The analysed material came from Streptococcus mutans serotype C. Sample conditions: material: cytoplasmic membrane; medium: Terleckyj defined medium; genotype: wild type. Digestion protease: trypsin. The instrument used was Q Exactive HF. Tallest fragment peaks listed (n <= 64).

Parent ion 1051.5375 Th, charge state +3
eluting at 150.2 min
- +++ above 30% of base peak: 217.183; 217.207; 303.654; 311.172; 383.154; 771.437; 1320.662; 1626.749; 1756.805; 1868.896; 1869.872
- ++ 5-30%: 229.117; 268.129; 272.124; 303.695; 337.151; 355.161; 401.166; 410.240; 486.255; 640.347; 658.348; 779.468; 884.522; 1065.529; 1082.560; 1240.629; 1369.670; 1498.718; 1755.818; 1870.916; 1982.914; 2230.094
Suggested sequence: EVGDLPVNVTFIIEGAEESASTDLDKYLK 0.90
Formula: C140H222N32O50
Calculated monoisotopic mass: 3151.5813 Da
Backbone bonds with an ion: 10 of 28
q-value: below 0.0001
Labelled peaks: {"b4-H2O": 383.154, "internal PVN": 311.172, "y17": 1868.896, "y6": 779.468, "y12": 1369.670, "y16": 1755.818, "y13": 1498.718, "y11": 1240.629, "internal VGD": 272.124, "b2": 229.117, "b4": 401.166, "b3-H2O": 268.129, "y20": 2230.094, "y9": 1082.560, "internal PVNVTF": 658.348, "y9-NH3": 1065.529, "internal PVNV": 410.240}